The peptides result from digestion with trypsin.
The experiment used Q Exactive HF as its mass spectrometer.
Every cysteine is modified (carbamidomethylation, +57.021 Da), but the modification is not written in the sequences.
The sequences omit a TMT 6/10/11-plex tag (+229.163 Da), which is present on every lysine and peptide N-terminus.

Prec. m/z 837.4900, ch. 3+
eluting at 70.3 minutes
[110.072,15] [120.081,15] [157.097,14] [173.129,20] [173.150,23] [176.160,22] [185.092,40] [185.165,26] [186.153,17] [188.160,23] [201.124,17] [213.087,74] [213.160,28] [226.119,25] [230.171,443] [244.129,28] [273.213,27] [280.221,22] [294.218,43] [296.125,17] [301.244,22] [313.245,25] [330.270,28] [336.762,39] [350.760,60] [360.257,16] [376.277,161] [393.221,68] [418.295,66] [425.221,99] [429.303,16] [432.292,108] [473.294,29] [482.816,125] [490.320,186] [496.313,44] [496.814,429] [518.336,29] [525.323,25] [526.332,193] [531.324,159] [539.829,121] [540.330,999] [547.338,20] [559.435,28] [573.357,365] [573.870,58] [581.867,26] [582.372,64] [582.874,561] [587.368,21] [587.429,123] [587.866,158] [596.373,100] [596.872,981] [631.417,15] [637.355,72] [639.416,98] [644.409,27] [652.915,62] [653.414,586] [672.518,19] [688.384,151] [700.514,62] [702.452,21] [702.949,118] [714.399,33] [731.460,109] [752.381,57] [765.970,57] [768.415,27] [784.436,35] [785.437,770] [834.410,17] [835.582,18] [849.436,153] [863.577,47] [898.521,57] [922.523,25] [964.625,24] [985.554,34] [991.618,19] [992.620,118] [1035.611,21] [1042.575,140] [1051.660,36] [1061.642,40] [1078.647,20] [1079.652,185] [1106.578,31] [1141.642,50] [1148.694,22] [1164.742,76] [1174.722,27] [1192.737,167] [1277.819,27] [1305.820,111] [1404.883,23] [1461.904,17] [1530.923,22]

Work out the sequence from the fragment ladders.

The precursor at m/z 837.4900, charge 3+, has a neutral mass of 2509.448 Da.

y series from the C-terminal end, starting value H2O + H+ (19.018):
y1 376.277: +357.259 = K(+229.16)
y2 490.320: +114.043 = N
y3 637.355: +147.035 = M(+15.99)
y4 752.381: +115.026 = D
y5 849.436: +97.055 = P
y ion 1106.578: +257.142 = a gap that could be R + T
From the final y ion to the whole peptide (MH+): 1403.88 = a gap (residues unknown)

b-ion series, N-terminus onward, starting at 1.007 (a proton):
b1 587.429: +586.422 = K(+229.16) with the terminal +229.16
b2 700.514: +113.085 = L/I
b3 863.577: +163.063 = Y
b4 992.620: +129.043 = E
b5 1079.652: +87.032 = S
b6 1192.737: +113.085 = L/I
b7 1305.820: +113.083 = L/I
b8 1404.883: +99.063 = V
b9 1461.904: +57.021 = G

Joining the ladders at b 1461.904 and y 849.436: 200.12 = a gap that could be L/I + S, or T + V

From these steps alone: KLYESLLVG[200.12 Da]PDM(+15.99)NK. Mass does not tell L from I, so L stands for either.

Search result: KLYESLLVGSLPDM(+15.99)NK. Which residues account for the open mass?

Gap 200.12 -> SL (200.116)
Whole peptide: calculated 2509.443 Da, measured 2509.448.

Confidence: near certain, 99%
Peaks accounted for: 376.277 -> y1+ | 490.320 -> y2+ | 637.355 -> y3+ | 752.381 -> y4+ | 849.436 -> y5+ | 425.221 -> y5++ | 1106.578 -> y8+ | 587.429 -> b1+ | 294.218 -> b1++ | 700.514 -> b2+ | 350.760 -> b2++ | 863.577 -> b3+ | 432.292 -> b3++ | 992.620 -> b4+ | 496.814 -> b4++ | 1079.652 -> b5+ | 540.330 -> b5++ | 1192.737 -> b6+ | 596.872 -> b6++ | 1305.820 -> b7+ | 653.414 -> b7++ | 1404.883 -> b8+ | 702.949 -> b8++ | 1461.904 -> b9+ | 731.460 -> b9++ | 473.294 -> y2-NH3+ | 573.357 -> y3-CH4SO+ | 688.384 -> y4-CH4SO+ | 785.437 -> y5-CH4SO+ | 393.221 -> y5-CH4SO++ | 898.521 -> y6-CH4SO+ | 985.554 -> y7-CH4SO+ | 1042.575 -> y8-CH4SO+ | 1141.642 -> y9-CH4SO+ | 1061.642 -> b5-H2O+ | 531.324 -> b5-H2O++ | 1174.722 -> b6-H2O+ | 587.866 -> b6-H2O++ | 644.409 -> b7-H2O++ | 1530.923 -> b10-H2O+ | 765.970 -> b10-H2O++ | 559.435 -> a1+ | 672.518 -> a2+ | 835.582 -> a3+ | 964.625 -> a4+ | 1051.660 -> a5+ | 1164.742 -> a6+ | 1277.819 -> a7+ | 157.097 -> VG internal | 173.129 -> SL-CO internal | 185.092 -> PD-CO internal | 185.165 -> LV-CO internal | 201.124 -> SL internal | 213.087 -> PD internal | 213.160 -> LV internal | 226.119 -> VGS-H2O internal | 244.129 -> VGS internal | 230.171 -> intact tag